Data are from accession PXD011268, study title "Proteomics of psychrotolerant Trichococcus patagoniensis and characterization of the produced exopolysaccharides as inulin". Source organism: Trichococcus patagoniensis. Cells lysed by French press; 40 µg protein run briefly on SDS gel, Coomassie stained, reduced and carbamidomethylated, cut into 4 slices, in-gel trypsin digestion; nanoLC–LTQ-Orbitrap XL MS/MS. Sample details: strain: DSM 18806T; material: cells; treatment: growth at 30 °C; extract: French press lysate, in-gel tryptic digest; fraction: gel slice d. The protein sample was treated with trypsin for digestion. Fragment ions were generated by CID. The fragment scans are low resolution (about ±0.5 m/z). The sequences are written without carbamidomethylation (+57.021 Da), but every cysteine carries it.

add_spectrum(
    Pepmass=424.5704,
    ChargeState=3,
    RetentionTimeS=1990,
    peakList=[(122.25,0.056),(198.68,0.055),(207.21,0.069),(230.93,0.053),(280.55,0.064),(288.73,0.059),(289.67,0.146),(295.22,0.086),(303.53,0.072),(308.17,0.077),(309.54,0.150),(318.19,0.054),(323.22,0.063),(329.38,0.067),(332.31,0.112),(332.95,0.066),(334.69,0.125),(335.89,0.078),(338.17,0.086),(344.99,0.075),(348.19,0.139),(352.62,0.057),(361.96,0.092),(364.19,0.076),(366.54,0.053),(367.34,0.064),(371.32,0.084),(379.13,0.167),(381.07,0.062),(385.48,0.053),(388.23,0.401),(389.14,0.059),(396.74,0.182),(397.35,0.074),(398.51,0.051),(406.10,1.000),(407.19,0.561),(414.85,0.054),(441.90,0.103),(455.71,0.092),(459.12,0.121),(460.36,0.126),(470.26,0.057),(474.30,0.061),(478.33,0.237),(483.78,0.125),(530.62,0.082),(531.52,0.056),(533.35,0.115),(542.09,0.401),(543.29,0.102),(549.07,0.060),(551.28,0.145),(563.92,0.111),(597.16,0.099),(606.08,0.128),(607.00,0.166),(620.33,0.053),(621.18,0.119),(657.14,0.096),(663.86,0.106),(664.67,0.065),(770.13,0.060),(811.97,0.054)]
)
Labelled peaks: 309.54 is y6++, 338.17 is y7++, 344.99 is y3, 371.32 is b8++, 483.78 is b11-H2O++, 542.09 is y11-H2O++, 551.28 is y11++, 597.16 is b6
Rank 1: AVEALLGSADGLR, high, 99%
Modified residues: none
Theoretical neutral mass: 1270.6881 Da
Precursor error: +1.0 ppm
Intensity explained: 15%
Bond coverage: 5 of 12
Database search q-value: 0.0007
Measured neutral mass: 1270.689 Da
Order not fixed by the main ion series: A1-V2, E3-L6, A9-D10, G11-R13